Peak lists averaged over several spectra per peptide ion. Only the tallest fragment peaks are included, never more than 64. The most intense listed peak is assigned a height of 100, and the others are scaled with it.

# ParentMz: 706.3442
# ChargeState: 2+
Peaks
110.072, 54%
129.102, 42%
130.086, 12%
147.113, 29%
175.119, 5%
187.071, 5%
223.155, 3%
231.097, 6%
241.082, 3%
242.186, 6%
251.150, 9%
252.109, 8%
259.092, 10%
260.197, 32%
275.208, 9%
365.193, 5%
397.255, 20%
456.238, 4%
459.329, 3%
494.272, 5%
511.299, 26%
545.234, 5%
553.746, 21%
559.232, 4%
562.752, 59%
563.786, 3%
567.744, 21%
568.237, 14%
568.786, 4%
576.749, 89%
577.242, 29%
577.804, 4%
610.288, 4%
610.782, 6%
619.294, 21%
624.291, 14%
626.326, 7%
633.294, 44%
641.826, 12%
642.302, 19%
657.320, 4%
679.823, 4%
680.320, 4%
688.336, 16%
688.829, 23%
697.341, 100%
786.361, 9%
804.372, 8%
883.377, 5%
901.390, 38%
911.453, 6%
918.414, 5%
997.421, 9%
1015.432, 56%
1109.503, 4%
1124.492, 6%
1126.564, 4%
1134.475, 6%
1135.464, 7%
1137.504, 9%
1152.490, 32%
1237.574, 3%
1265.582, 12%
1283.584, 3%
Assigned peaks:
y1: 147.11
y2: 260.20
y3: 397.26
y4: 511.30
y5: 626.33
y7^2+: 456.24
y10^2+: 641.83
b2: 259.09
b5: 657.32
b6: 786.36
b7: 901.39
b8: 1015.43
b9: 1152.49
b9^2+: 576.75
b10: 1265.58
b10^2+: 633.29
y1-18: 129.10
y1-17: 130.09
y2-18: 242.19
y4-17: 494.27
y9-17^2+: 568.79
b2-18: 241.08
b7-18: 883.38
b8-18: 997.42
b9-18: 1134.48
b9-17: 1135.46
b9-18^2+: 567.74
b9-17^2+: 568.24
b10-18^2+: 624.29
a2: 231.10
a9: 1124.49
a10: 1237.57
precursor-18^2+: 697.34
int. HL-28: 223.16
int. HL: 251.15
int. NH: 252.11
int. NHL: 365.19
Imm-H: 110.07
b9^2+ isotope: 577.24
Proposed sequence: EELEREN[Deamidated]NHLK (99%)
Modifications: deamidation on N7
Cleavages seen: 9 of 10
Order taken from the database: L3-E4

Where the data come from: Sampled organism(s): Escherichia coli. Fragmentation | HCD.